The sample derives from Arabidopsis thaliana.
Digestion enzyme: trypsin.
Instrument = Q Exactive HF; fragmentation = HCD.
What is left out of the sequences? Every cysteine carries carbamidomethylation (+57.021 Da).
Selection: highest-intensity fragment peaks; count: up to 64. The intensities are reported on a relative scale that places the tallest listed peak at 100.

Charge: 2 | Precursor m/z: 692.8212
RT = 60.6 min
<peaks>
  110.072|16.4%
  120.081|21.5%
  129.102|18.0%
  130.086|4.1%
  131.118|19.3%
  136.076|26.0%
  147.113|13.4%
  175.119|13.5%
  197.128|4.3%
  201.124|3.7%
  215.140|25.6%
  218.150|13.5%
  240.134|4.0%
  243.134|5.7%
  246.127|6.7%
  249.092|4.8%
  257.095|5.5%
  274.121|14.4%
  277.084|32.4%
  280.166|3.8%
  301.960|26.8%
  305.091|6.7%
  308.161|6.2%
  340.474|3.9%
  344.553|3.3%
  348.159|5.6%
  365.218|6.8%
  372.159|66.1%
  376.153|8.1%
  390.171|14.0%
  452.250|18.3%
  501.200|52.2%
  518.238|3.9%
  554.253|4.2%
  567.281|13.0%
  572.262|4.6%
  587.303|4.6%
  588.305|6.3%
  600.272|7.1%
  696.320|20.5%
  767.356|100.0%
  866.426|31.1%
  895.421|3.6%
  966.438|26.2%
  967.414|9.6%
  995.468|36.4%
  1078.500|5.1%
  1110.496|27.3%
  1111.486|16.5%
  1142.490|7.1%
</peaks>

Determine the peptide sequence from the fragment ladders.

The uncharged mass of the precursor at m/z 692.8212 (2+) is 1383.628 Da.

The y series is read from the C-terminus and starts from water plus a proton (19.018):
y1 147.113: +128.095 = K
y2 218.150: +71.037 = A
y3 365.218: +147.068 = F
y4 452.250: +87.032 = S
y5 567.281: +115.031 = D
y6 696.320: +129.039 = E
y7 767.356: +71.036 = A
y8 866.426: +99.070 = V
y9 995.468: +129.042 = E
MH+ - last y ion: 389.17 = a gap (residues unknown)

b series, read from the N-terminus, beginning at a proton (1.007):
b2 243.134: +242.127 = maybe E + L/I, or K + N; order not shown
b3 390.171: +147.037 = M(+15.99)

These steps get as far as <gap 242.127>M[Oxidation]EVAEDSFAK, leaving the gaps open.

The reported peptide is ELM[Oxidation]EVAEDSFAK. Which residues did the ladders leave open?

- EL: calculated 242.127, observed 242.127
Total: 1383.623 Da calculated, 1383.628 Da from the precursor.

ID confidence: near certain, 99%
Identified fragments:
* 120.08 = Imm-F
* 129.10 = y1-H2O
* 130.09 = y1-NH3
* 147.11 = y1
* 201.12 = y2-NH3
* 215.14 = a2
* 218.15 = y2
* 243.13 = b2
* 249.09 = internal M[Oxidation]E-CO
* 277.08 = internal M[Oxidation]E
* 365.22 = y3
* 372.16 = b3-H2O
* 376.15 = internal M[Oxidation]EV
* 390.17 = b3
* 452.25 = y4
* 501.20 = b4-H2O
* 567.28 = y5
* 600.27 = b5-H2O
* 696.32 = y6
* 767.36 = y7
* 866.43 = y8
* 995.47 = y9
* 1078.50 = y10-CH4SO